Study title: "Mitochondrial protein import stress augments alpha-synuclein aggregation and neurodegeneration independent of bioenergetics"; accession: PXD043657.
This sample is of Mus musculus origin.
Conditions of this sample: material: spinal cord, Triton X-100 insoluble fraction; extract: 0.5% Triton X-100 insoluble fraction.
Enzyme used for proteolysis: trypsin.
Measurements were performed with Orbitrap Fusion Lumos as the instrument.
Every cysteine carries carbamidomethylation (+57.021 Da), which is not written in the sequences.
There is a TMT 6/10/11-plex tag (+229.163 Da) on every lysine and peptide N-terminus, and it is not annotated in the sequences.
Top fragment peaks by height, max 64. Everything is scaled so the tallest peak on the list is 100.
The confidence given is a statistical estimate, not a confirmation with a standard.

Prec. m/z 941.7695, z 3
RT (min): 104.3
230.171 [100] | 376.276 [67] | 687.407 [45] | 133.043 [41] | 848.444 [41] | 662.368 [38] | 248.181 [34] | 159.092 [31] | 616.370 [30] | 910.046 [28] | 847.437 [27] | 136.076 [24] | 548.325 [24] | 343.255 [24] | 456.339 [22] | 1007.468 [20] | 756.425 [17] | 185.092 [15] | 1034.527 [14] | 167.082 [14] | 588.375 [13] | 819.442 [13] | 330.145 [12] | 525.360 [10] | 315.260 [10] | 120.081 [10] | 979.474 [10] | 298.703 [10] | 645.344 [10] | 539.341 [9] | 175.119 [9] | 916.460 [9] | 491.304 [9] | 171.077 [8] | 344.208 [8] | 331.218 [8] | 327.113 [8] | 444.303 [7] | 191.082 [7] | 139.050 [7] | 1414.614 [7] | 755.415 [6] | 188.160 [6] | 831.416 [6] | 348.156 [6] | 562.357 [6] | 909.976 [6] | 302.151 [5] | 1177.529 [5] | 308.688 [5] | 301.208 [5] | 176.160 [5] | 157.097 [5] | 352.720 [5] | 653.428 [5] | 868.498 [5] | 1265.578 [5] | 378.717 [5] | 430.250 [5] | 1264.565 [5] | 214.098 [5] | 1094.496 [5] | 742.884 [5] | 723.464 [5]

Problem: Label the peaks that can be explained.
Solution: 133.043 -> imm. C(cam), 136.076 -> imm. Y, 157.097 -> internal PS-CO, 159.092 -> imm. W, 167.082 -> internal PS-H2O, 185.092 -> internal PS, 230.171 -> whole tag, 315.260 -> a1, 330.145 -> internal PSY-H2O, 343.255 -> b1, 348.156 -> internal PSY, 376.276 -> y1, 456.339 -> b2, 491.304 -> y2, 548.325 -> y3, 588.375 -> a3, 616.370 -> b3, 645.344 -> y4-NH3, 662.368 -> y4, 687.407 -> b4, 819.442 -> a5, 831.416 -> y5-NH3, 847.437 -> b5, 848.444 -> y5, 979.474 -> a6, 1007.468 -> b6, 1034.527 -> y6, 1094.496 -> b7, 1177.529 -> b8-H2O, 1264.565 -> b9-H2O, 1265.578 -> b9-H2O isotope

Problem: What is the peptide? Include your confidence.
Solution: ILCACCSTSCPSYWWNGDK
Estimated confidence: very high

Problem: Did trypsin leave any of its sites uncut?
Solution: No missed sites.

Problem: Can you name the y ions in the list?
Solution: y1, y2, y3, y4, y5 and y6.

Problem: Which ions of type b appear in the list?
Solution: b1, b2, b3, b4, b5, b6 and b7.

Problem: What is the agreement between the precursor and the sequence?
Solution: A theoretical m/z of 941.7636 puts the error at +6.2 ppm.